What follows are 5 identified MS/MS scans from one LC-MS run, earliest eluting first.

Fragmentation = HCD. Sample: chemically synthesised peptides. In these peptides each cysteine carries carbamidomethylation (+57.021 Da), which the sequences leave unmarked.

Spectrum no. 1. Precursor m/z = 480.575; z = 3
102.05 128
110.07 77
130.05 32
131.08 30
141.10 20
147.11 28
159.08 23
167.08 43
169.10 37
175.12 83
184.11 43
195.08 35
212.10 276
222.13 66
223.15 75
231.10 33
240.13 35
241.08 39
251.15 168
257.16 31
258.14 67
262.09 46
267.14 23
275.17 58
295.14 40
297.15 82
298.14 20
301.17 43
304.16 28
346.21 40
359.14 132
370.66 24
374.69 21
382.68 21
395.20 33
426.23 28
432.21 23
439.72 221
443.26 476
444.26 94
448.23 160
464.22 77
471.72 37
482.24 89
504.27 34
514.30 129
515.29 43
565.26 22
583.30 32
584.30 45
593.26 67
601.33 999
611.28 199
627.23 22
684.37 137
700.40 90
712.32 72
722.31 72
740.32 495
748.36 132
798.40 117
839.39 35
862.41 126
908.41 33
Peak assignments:
147.11  y1
275.17  y2
346.21  y3
443.26  y4
222.13  y4^2
514.30  y5
601.33  y6
301.17  y6^2
700.40  y7
251.15  b2
395.20  b4
482.24  b5
611.28  b6
740.32  b7
370.66  b7^2
839.39  b8
257.16  y2-H2O
258.14  y2-NH3
426.23  y4-NH3
584.30  y6-NH3
464.22  b5-H2O
593.26  b6-H2O
722.31  b7-H2O
908.41  b9-H2O
223.15  a2
712.32  a7
131.08  SA-CO internal
141.10  AP-CO internal
159.08  SA internal
169.10  AP internal
240.13  APA internal
297.15  PAQ internal
102.05  imm E
110.07  imm H
Putative IDs:
1. HLSGSEEVSAPAQK: secure, 99%
Modified residues: none | Matched intensity: 65%

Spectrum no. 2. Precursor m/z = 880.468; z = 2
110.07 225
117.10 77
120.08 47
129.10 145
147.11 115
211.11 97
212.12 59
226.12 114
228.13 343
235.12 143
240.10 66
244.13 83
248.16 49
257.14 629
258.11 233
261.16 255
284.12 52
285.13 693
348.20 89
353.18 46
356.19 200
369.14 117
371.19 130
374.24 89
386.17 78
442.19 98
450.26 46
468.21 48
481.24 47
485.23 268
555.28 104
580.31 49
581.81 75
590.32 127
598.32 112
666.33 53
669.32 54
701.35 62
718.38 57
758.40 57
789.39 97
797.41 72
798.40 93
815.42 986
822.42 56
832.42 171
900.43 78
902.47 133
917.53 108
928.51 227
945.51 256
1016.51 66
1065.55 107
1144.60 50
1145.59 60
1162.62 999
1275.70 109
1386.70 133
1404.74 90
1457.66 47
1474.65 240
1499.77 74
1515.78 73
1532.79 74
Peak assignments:
147.11  y1
261.16  y2
374.24  y3
590.32  y5
815.42  y7
928.51  y8
1162.62  y10
581.81  y10^2
1275.70  y11
1404.74  y12
1532.79  y13
228.13  b2
356.19  b3
485.23  b4
598.32  b5
832.42  b7
945.51  b8
1386.70  b12
1499.77  b13
129.10  y1-H2O
244.13  y2-NH3
797.41  y7-H2O
798.40  y7-NH3
1144.60  y10-H2O
1145.59  y10-NH3
1515.78  y13-NH3
758.40  y13-NH3^2
822.42  y14-NH3^2
211.11  b2-NH3
468.21  b4-NH3
580.31  b5-H2O
226.12  PQ internal
235.12  PH internal
240.10  QE-H2O internal
258.11  QE internal
348.20  LPH internal
353.18  QEL-H2O internal
371.19  QEL internal
386.17  QQE internal
442.19  PQSE internal
555.28  PQSEI internal
669.32  PQSEIN internal
110.07  imm H
Putative IDs:
1. VQQELPHLPQSEINK: secure, 99%
Modified residues: none | Matched intensity: 71%

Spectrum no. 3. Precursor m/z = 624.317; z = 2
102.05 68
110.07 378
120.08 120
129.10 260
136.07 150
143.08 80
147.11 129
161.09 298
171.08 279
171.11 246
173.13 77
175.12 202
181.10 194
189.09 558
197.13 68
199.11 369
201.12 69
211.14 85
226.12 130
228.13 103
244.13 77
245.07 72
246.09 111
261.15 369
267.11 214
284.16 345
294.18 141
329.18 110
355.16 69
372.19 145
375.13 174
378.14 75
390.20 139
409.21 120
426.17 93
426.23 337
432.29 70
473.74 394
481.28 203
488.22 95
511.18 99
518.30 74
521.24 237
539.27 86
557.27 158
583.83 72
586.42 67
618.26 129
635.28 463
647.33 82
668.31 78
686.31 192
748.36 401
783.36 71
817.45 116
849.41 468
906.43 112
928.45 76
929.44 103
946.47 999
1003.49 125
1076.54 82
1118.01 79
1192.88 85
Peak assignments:
147.11  y1
261.15  y2
390.20  y3
521.24  y4
635.28  y5
748.36  y6
849.41  y7
946.47  y8
473.74  y8^2
189.09  b2
129.10  y1-H2O
372.19  y3-H2O
618.26  y5-NH3
928.45  y8-H2O
929.44  y8-NH3
171.08  b2-H2O
284.16  b3-H2O
161.09  a2
171.11  PT-CO internal
173.13  SI-CO internal
181.10  PT-H2O internal
199.11  PT internal
201.12  SI internal
211.14  IP internal
228.13  IN internal
246.09  NM internal
329.18  TIN internal
375.13  NME internal
426.23  PTIN internal
488.22  INME internal
557.27  PTINM internal
686.31  PTINME internal
102.05  imm E
Putative IDs:
1. TSIPTINMENK: secure, 99%
Modified residues: none | Matched intensity: 70%

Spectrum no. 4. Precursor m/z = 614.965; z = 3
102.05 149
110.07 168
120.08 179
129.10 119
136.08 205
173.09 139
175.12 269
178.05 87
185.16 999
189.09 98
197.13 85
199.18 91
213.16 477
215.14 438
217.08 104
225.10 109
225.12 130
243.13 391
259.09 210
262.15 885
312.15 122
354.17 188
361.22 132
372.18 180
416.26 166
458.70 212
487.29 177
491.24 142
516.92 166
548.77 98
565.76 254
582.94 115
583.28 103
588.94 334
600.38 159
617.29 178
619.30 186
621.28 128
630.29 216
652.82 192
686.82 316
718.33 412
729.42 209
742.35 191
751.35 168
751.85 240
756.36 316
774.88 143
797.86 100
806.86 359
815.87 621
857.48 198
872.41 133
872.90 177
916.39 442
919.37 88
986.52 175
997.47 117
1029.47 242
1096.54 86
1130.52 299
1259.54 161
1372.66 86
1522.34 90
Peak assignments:
175.12  y1
491.24  y4
619.30  y5
756.36  y6
916.39  y7
458.70  y7^2
1029.47  y8
1130.52  y9
565.76  y9^2
1259.54  y10
630.29  y10^2
1372.66  y11
686.82  y11^2
751.35  y12^2
815.87  y13^2
872.41  y14^2
213.16  b2
621.28  y10-H2O^2
742.35  y12-H2O^2
806.86  y13-H2O^2
185.16  a2
197.13  TL-H2O internal
215.14  TL internal
225.12  LE-H2O internal
243.13  LE internal
259.09  EE internal
354.17  LEE-H2O internal
372.18  LEE internal
102.05  imm E
110.07  imm H
872.90  y14^2 iso1
Putative IDs:
1. VLEELETLCHQNMAR: secure, 99%
Modified residues: only the fixed ones | Matched intensity: 59%

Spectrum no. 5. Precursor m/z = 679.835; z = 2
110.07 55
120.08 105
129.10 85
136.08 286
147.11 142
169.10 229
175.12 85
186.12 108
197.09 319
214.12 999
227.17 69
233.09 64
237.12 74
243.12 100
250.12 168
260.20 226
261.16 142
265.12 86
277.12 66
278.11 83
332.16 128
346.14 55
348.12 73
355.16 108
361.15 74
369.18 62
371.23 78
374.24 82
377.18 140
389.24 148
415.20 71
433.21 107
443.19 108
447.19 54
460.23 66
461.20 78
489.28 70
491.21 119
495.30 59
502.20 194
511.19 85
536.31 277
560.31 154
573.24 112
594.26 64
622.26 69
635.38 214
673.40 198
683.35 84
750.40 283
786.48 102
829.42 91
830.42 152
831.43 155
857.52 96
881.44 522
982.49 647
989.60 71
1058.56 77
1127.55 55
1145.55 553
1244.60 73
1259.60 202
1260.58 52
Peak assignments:
147.11  y1
260.20  y2
389.24  y3
536.31  y4
635.38  y5
750.40  y6
881.44  y7
982.49  y8
1145.55  y9
1259.60  y10
214.12  b2
377.18  b3
129.10  y1-H2O
371.23  y3-H2O
1127.55  y9-H2O
197.09  b2-NH3
461.20  b4-NH3
186.12  a2
237.12  YT-CO internal
250.12  NY-CO internal
265.12  YT internal
277.12  FE internal
278.11  NY internal
346.14  MDV internal
348.12  TMD internal
447.19  TMDV internal
491.21  DVFE internal
511.19  YTMD internal
120.08  imm F
136.08  imm Y
Putative IDs:
1. VNYTMDVFELK: secure, 99%
Modified residues: none | Matched intensity: 65%